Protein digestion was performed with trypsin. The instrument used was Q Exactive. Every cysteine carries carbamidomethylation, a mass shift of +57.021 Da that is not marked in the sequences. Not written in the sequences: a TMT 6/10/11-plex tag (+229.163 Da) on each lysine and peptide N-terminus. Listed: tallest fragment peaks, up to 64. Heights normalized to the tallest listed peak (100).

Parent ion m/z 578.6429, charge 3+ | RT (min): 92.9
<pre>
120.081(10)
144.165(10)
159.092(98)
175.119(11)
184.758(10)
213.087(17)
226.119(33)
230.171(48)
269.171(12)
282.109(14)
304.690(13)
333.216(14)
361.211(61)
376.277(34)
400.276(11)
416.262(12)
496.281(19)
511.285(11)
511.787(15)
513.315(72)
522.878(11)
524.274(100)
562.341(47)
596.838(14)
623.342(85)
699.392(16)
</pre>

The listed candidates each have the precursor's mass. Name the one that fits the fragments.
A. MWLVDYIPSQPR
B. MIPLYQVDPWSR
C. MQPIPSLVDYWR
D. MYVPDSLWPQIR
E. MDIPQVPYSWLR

Final answer: D, MYVPDSLWPQIR. How many b and y ions match? 2 for A, 2 for B, 4 for C, 7 for D and 2 for E.

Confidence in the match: near certain, 99%
Assignments: 159.092 = W immonium; 175.119 = y1; 213.087 = int. PD; 226.119 = int. PQ; 230.171 = cleaved tag; 333.216 = a1; 361.211 = b1; 416.262 = y3; 496.281 = a2; 513.315 = y4; 524.274 = b2; 623.342 = b3; 699.392 = y5